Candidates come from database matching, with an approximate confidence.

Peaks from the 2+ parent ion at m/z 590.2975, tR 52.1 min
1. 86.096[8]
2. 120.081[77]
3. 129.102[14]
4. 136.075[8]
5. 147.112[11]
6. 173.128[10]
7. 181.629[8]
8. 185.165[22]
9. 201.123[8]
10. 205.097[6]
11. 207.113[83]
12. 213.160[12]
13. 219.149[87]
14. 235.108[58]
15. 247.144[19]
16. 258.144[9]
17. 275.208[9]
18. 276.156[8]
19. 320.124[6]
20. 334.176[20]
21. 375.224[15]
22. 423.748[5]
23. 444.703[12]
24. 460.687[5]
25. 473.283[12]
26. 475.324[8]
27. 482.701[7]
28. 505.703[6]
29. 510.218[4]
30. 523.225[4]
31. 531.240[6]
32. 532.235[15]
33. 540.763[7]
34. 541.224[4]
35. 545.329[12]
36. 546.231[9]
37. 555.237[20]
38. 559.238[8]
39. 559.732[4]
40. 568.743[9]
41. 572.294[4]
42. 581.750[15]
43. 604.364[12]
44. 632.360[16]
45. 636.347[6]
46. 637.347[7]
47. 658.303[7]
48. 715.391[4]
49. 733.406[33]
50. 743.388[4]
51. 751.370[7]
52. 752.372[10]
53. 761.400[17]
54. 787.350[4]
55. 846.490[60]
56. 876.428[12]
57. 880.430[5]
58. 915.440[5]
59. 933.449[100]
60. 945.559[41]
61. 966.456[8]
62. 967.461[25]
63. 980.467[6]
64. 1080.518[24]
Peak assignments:
y1 +K	147.112
y2 +E	276.156
y3 +V	375.224
y5 +GL	545.329
y6 +S	632.360
y7 +E	761.400
y8 +D	876.428
y9 +G	933.449
y10 +F	1080.518
y10++	540.763
b2 +VF	247.144
y1-H2O	129.102
y2-H2O	258.144
y7-H2O	743.388
y9-H2O	915.440
a2	219.149
int LV-CO	185.165
int FG	205.097
int LV	213.160
int FGD	320.124
imm(L/I)	86.096
imm(F)	120.081
Best hit: VFGDESGLVEK (99%)
Theoretical neutral mass: 1178.5819 Da; Cleavages seen: 9 of 10; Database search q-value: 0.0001; Protein: Chlorophyllide a oxygenase, chloroplastic (CAO, Q9MBA1); Neutral mass: 1178.580 Da

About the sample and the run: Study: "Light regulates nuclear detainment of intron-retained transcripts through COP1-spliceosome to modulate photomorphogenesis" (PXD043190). Taxonomy: Arabidopsis thaliana. Sample conditions: genotype: DCS3 overexpression (HA tag); treatment: immunoprecipitation bait DCS3 (HA tag). Proteolytic enzyme: trypsin. Instrument = Orbitrap Fusion; fragmentation = HCD.